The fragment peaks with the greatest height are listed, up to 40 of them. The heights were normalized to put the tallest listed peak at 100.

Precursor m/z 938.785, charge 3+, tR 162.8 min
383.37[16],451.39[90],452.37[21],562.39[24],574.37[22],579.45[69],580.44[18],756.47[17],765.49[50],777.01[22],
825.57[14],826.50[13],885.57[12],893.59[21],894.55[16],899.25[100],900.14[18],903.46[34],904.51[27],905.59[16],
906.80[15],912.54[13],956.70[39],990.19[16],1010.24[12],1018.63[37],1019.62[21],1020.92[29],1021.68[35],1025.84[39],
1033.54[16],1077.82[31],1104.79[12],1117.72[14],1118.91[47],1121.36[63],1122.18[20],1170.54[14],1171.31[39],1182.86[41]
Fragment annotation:
mz,ion
451.39,y1 +K(tmtpro)
579.45,y2 +Q
765.49,y3 +W
383.37,y3 2+
893.59,y5 +GA
777.01,y10 2+
899.25,y12 2+ +PF
956.70,y13 2+ +D
1020.92,y14 2+ +E
1077.82,y15 2+ +I
1121.36,y16 2+ +S
1170.54,y17 2+ +V
574.37,b5
903.46,b8 +SIE
1018.63,b9 +D
990.19,b17 2+
1025.84,b18 2+ +A
1118.91,b19 2+ +W
1182.86,b20 2+ +Q
562.39,y2-NH3
756.47,b7-H2O
885.57,b8-H2O
452.37,y1 13C
580.44,y2 13C
1019.62,b9 13C
Proposed peptide: DYPVVSIEDPFDQDDWGAWQK(tmtpro), probability 0.99
Formula: C123[13C]7H181N27[15N]2O41
Calculated monoisotopic mass: 2813.3145 Da
Explained intensity: 76%
Cleavages seen: 12 of 20
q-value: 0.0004
Protein's organism: Homo sapiens
Neutral mass: 2813.333 Da
Residues the ladder does not order: D1-V4, P10-F11, D12-W16

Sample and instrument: Organism(s): Homo sapiens. Conditions of this sample: strain: Ramos; material: cells. Enzyme: trypsin. Fragmented using CID. MS2 resolution: low (0.5 m/z tolerance).